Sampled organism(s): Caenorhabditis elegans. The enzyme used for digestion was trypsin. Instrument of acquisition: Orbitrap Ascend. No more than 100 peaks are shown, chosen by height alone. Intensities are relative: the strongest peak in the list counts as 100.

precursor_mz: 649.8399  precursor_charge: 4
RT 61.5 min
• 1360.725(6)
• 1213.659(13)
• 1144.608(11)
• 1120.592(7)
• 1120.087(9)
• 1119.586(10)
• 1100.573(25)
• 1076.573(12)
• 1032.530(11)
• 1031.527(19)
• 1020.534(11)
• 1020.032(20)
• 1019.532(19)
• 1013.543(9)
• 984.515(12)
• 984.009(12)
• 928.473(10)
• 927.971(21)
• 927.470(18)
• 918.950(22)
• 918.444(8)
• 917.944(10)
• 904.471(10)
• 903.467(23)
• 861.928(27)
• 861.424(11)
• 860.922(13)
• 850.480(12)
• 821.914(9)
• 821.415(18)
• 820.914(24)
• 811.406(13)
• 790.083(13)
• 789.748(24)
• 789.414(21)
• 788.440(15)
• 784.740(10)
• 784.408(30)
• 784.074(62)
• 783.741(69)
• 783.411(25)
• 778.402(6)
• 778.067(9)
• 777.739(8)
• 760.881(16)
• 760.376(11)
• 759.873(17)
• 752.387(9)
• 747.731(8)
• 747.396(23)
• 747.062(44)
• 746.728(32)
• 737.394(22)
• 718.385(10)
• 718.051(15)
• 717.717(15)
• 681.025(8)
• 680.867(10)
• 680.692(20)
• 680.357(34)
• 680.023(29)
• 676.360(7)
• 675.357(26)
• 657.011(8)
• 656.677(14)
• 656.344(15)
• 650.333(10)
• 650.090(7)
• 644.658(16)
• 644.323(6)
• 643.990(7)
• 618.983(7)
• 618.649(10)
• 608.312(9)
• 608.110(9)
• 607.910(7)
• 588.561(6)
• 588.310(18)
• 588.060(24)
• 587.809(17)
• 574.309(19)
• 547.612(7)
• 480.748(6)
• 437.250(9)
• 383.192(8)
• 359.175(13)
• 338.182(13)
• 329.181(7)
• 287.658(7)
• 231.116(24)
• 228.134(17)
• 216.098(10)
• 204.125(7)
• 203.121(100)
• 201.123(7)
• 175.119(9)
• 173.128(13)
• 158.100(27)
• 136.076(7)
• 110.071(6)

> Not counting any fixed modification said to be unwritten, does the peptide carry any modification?
Modifications to report: none.

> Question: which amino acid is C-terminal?
Arginine, R.

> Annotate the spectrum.
110.071 Imm-H, 136.076 Imm-Y, 173.128 int SL-CO, 175.119 y1, 201.123 int SL, 203.121 a2, 204.125 a2 isotope, 216.098 int QS, 228.134 int VQ, 231.116 b2, 287.658 y4^2+, 329.181 int QSL, 338.182 y2, 359.175 b3, 437.250 y3, 547.612 y13^3+, 574.309 y4, 618.649 y15^3+, 618.983 y15^3+ isotope, 656.344 y16^3+, 656.677 y16^3+ isotope, 657.011 y16^3+ 2nd isotope, 675.357 y5, 676.360 y5 isotope, 680.023 y17^3+, 680.357 y17^3+ isotope, 680.692 y17^3+ 2nd isotope, 681.025 y17^3+ 3rd isotope, 717.717 y18^3+, 718.051 y18^3+ isotope, 718.385 y18^3+ 2nd isotope, 746.728 y19^3+, 747.062 y19^3+ isotope, 747.396 y19^3+ 2nd isotope, 747.731 y19^3+ 3rd isotope, 752.387 y12^2+, 783.411 b14^2+, 788.440 y6, 789.414 y20^3+, 789.748 y20^3+ isotope, 790.083 y20^3+ 2nd isotope, 820.914 y13^2+, 821.415 y13^2+ isotope, 821.914 y13^2+ 2nd isotope, 861.928 y14-NH3^2+, 903.467 y7, 904.471 y7 isotope, 918.950 y15-NH3^2+, 927.470 y15^2+, 927.971 y15^2+ isotope, 928.473 y15^2+ 2nd isotope, 984.009 y16^2+, 984.515 y16^2+ isotope, 1019.532 y17^2+, 1020.032 y17^2+ isotope, 1020.534 y17^2+ 2nd isotope, 1031.527 y8, 1032.530 y8 isotope, 1119.586 y19^2+, 1120.087 y19^2+ isotope, 1120.592 y19^2+ 2nd isotope, 1144.608 y9

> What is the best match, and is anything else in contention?
MVQSLAINVHDLMLQDITHVYR
Match probability: 0.99

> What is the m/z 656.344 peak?
m/z 656.344 is identified as y16^3+, representing the last 16 residues (INVHDLMLQDITHVYR), charge 3+.

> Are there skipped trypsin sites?
No, none.

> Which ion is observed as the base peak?
mz=203.121; ion=a2; description=the first 2 residues (MV), charge 1+, minus CO